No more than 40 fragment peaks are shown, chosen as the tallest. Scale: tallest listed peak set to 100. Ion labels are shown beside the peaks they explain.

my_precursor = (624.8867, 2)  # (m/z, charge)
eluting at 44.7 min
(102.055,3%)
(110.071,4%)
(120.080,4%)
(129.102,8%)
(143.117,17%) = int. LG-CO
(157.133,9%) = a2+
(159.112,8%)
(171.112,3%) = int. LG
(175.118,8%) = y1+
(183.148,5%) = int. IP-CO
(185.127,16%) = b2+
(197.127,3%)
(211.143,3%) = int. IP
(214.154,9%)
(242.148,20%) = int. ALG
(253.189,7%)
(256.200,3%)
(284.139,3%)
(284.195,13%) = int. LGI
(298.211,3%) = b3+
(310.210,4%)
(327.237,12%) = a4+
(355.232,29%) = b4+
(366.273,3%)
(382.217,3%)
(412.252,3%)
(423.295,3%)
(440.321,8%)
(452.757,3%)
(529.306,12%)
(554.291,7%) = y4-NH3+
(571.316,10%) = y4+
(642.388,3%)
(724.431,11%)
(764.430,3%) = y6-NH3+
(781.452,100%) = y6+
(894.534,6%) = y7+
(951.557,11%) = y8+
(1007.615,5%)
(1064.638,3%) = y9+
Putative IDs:
* LALGIPLPE(+57.02)LR (moderate, 70%)
Neutral mass: 1247.759 Da

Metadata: The sample originates from Homo sapiens. The sample: strain: HepG2; material: cell lysate; genotype: stable expression of FLAG-tagged CAD; treatment: pull-down with bait FLAG-CAD; extract: anti-FLAG M2 affinity purification, on-bead tryptic digest. Digestion protease: trypsin. Instrument: Q Exactive, HCD.